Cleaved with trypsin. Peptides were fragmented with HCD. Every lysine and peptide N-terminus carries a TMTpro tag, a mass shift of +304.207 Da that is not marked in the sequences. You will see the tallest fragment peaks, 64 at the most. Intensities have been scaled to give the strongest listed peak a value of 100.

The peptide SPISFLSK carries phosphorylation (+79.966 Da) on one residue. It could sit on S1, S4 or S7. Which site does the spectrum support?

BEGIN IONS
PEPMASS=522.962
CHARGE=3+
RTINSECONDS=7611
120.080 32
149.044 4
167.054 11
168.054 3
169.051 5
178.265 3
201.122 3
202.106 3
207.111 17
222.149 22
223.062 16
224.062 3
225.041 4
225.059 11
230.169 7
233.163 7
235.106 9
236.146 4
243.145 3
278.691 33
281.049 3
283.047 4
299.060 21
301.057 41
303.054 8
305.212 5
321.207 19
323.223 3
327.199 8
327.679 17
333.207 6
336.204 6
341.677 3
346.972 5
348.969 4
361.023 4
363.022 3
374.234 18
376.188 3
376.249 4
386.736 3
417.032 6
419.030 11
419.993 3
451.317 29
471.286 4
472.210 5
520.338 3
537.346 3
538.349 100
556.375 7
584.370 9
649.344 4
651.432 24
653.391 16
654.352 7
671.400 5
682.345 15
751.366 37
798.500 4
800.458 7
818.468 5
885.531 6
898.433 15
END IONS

S1, not S4, is consistent with b1 at 472.210, b3 at 682.345 and y5 at 885.531. The ions y2 at 538.349, y3 at 651.432 and b3 at 682.345 fit S1 and not S7. Localized to S1: S(ph)PISFLSK.

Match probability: 99%
Marked peaks:
| m/z | ion |
|---|---|
| 120.08 | immonium F |
| 201.12 | internal IS |
| 207.11 | internal SF-CO |
| 235.11 | internal SF |
| 305.21 | tag ion |
| 451.32 | y1 |
| 471.29 | b2-H3PO4 |
| 472.21 | b1 |
| 520.34 | y2-H2O |
| 538.35 | y2 |
| 584.37 | b3-H3PO4 |
| 651.43 | y3 |
| 654.35 | a3 |
| 671.40 | b4-H3PO4 |
| 682.35 | b3 |
| 751.37 | b4-H2O |
| 798.50 | y4 |
| 818.47 | b5-H3PO4 |
| 885.53 | y5 |
| 898.43 | b5-H2O |